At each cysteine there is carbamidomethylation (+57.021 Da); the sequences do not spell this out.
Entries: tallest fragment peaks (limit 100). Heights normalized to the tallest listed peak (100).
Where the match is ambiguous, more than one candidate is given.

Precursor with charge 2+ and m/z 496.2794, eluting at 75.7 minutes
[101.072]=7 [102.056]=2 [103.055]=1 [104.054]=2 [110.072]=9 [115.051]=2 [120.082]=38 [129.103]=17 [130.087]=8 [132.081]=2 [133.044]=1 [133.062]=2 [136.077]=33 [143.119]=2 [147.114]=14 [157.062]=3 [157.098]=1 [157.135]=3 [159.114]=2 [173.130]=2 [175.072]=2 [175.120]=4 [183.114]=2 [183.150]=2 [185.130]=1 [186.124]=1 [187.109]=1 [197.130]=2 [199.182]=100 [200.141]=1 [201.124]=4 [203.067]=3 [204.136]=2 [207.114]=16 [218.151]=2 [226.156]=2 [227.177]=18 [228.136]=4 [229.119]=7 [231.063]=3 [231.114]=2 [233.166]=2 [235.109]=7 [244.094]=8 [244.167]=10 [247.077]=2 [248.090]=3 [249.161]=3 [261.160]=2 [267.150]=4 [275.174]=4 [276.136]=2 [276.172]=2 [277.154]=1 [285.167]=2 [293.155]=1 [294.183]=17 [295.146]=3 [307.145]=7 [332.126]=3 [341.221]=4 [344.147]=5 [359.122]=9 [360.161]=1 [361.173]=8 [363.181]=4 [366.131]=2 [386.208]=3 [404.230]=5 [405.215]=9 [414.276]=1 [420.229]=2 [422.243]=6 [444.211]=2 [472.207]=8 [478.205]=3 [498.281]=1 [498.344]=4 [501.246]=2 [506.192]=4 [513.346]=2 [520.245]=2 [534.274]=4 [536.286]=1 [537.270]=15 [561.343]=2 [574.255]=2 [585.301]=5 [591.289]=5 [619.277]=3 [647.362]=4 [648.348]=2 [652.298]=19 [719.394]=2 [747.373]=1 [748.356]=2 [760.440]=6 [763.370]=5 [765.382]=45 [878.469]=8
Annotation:
| m/z | ion |
|---|---|
| 147.114 | y1 |
| 294.183 | y2 |
| 422.243 | y3 |
| 537.270 | y4 |
| 652.298 | y5 |
| 765.382 | y6 |
| 878.469 | y7 |
| 227.177 | b2 |
| 129.103 | y1-H2O |
| 130.087 | y1-NH3 |
| 276.172 | y2-H2O |
| 277.154 | y2-NH3 |
| 404.230 | y3-H2O |
| 405.215 | y3-NH3 |
| 520.245 | y4-NH3 |
| 747.373 | y6-H2O |
| 748.356 | y6-NH3 |
| 199.182 | a2 |
| 201.124 | int ID-CO |
| 203.067 | int DD-CO |
| 229.119 | int ID |
| 231.063 | int DD |
| 244.094 | int DQ |
| 276.136 | int QF |
| 344.147 | int IDD |
| 359.122 | int DDQ |
| 472.207 | int IDDQ |
| 506.192 | int DDQF |
| 101.072 | imm. Q |
| 120.082 | imm. F |
Putative peptide: LIIDDQFK
Assignment confidence: confident, 99%
Also possible: nothing close
PTMs: none
Formula: C46H74N10O14
Calculated mass: 990.5386 Da
Mass error: +5.7 ppm
Bonds covered: 7 of 7
Protein match: Dihydrolipoyl dehydrogenase (LPD1, Q59RQ6)
Location: 320-327
Measured neutral mass: 990.544 Da

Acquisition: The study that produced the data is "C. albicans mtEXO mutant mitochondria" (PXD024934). Biological source: Candida albicans. Sample conditions: material: isolated mitochondria; extract: FASP trypsin digest. Digest: trypsin. The fragmentation method was HCD, and the measurements were made on LTQ Orbitrap Elite.